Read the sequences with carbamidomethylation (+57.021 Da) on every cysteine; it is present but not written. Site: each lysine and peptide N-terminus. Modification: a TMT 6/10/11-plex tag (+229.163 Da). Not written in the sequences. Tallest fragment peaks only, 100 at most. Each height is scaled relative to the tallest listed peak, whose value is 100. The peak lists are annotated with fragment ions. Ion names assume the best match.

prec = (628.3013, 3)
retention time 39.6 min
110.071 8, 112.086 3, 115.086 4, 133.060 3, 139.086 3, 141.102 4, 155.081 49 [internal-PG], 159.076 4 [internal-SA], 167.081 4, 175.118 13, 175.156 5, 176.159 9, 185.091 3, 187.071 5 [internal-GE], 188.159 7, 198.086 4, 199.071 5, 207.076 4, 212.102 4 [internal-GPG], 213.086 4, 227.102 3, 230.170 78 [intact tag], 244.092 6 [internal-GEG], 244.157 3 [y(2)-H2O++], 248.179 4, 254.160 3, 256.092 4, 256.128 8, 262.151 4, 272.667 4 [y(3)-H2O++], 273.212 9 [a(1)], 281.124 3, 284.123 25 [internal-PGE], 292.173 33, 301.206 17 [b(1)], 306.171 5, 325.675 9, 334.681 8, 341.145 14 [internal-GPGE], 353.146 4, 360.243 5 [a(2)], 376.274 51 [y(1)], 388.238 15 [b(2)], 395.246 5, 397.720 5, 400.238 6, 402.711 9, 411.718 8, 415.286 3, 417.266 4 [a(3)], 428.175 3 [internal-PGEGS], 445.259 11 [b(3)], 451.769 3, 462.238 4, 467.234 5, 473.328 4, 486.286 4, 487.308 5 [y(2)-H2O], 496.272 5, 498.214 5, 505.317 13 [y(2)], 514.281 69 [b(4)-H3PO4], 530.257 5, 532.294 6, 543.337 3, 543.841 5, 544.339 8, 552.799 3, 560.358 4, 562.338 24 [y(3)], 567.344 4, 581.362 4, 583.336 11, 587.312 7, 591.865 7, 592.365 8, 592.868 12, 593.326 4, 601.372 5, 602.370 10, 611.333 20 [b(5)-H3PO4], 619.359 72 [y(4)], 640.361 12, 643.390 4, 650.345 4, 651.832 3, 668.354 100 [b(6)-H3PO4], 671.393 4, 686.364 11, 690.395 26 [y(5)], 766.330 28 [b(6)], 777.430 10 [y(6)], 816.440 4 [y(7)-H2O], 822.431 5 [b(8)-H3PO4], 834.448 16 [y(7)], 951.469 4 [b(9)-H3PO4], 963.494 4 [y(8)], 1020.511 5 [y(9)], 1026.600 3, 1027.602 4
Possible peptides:
#1 ASGS(ph)PGPGEGSAGGEK, probability 0.99
Formula: C69[13C]8H126N19[15N]2O31P
Theoretical neutral mass: 1881.8875 Da
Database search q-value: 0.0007
Source protein: Transcription intermediary factor 1-beta (TRIM28, Q13263)
Protein positions: 16-31
Organism: Homo sapiens
Precursor neutral mass: 1881.882 Da
Termini: one end was not made by the enzyme
Order not shown by the fragments: S4-G6

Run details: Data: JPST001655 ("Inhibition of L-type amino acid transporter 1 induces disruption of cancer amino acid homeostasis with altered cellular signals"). Species sampled: Homo sapiens. The sample: material: biliary tract cancer cells; strain: KKU-100; time: 30 min; extract: Fe(III)-IMAC phosphopeptide enrichment. Proteolysis was carried out with trypsin. Mass spectrometer: Q Exactive.